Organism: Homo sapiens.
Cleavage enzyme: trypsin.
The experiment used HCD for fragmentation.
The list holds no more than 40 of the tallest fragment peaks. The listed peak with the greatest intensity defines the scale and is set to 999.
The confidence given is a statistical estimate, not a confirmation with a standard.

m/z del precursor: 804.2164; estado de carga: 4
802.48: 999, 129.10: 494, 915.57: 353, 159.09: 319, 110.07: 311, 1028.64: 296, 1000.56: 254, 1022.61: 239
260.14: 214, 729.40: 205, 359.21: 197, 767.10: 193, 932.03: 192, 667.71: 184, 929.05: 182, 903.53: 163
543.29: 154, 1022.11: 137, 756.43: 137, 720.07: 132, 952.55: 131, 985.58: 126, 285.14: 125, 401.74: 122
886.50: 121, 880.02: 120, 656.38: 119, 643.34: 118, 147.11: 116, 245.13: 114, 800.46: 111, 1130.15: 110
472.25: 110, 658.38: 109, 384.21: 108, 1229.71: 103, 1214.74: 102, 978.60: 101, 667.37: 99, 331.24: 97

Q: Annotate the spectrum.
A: 147.11 y1; 331.24 y3; 802.48 y7; 401.74 y7^2+; 915.57 y8; 1028.64 y9; 1214.74 y10; 929.05 y15^2+; 978.60 y16^2+; 1022.11 y17^2+; 1229.71 y21^2+; 903.53 y23^3+; 952.55 y24^3+; 985.58 y25^3+; 260.14 b2; 359.21 b3; 643.34 b5; 756.43 b6; 932.03 b16^2+; 1000.56 b17^2+; 667.37 b17^3+; 729.40 b18^3+; 767.10 b19^3+; 129.10 y1-H2O; 245.13 b4-NH3^2+; 285.14 int. FH; 384.21 int. VFH; 472.25 int. PFVQ; 543.29 int. PFVQA; 656.38 int. PFVQAL; 110.07 imm. H; 159.09 imm. W; 667.71 b17^3+ M+1; 1022.61 y17^2+ M+1

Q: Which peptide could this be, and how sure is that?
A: MKVFHLSLSQSVVLRHHWILPFVQALK (secure, 99%)

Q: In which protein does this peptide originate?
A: U6 snRNA phosphodiesterase 1 (USB1, Q9BQ65), residues 116 to 142.

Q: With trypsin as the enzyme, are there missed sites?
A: Yes, 2; the enzyme did not cut after K2 and R15.

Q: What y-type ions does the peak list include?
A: y1, y3, y7, y8, y9, y10, y15, y16, y17, y21, y23, y24 and y25.